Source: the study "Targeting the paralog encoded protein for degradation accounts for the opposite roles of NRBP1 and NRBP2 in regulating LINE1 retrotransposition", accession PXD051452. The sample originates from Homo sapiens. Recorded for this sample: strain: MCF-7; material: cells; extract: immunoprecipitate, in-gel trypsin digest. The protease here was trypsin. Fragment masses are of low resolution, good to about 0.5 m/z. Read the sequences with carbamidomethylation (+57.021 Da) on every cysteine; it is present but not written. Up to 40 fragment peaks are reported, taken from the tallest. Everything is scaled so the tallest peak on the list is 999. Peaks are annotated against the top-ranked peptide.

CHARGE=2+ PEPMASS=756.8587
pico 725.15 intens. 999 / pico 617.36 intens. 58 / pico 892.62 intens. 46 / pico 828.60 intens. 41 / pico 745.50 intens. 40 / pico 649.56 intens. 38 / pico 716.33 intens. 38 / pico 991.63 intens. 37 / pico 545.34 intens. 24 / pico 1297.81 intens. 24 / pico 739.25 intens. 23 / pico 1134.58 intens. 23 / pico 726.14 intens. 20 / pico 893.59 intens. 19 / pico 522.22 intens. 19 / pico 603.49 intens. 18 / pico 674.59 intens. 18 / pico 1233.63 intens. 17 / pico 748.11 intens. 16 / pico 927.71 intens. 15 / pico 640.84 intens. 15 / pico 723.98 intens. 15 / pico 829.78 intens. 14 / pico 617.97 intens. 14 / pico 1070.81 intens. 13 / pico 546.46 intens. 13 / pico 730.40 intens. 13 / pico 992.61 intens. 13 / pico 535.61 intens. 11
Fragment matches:
545.34	y4
745.50	y6
892.62	y7
991.63	y8
1134.58	y9
1297.81	y10
649.56	y10 2+
893.59	y7 iso1
992.61	y8 iso1
Peptide call: SQYE(me)VM(ox)AEQNRK
P(correct): 40%